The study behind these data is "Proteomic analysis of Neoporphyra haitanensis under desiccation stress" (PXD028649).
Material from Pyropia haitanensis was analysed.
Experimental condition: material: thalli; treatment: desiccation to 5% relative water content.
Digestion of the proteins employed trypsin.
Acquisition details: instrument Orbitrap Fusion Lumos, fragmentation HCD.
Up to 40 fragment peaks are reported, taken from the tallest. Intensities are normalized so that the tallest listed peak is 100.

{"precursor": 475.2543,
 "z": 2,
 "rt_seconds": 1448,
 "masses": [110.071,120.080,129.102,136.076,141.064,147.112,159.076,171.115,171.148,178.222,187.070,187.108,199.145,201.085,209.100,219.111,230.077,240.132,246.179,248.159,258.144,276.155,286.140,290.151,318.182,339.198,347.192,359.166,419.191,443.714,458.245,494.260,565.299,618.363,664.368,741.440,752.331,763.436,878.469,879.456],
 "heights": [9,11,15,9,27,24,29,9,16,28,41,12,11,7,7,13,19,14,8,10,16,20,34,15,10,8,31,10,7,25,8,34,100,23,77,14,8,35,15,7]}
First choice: ADVVAFAEK (99%)
Chemical formula: C43H68N10O14; Precursor mass error: +2.5 ppm; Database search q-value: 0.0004; Residues whose order the peaks leave open: none
Annotated peaks:
immonium F	120.080
y1-H2O	129.102
y1	147.112
a2	159.076
int(VA)	171.115
int(VV-CO)	171.148
b2	187.070
int(VV)	199.145
int(AE)	201.085
int(AF)	219.111
a3	258.144
y2	276.155
b3	286.140
int(AFA)	290.151
int(VAF)	318.182
y3	347.192
int(AFAE)	419.191
y4	494.260
y5	565.299
y6	664.368
y7	763.436
y8	878.469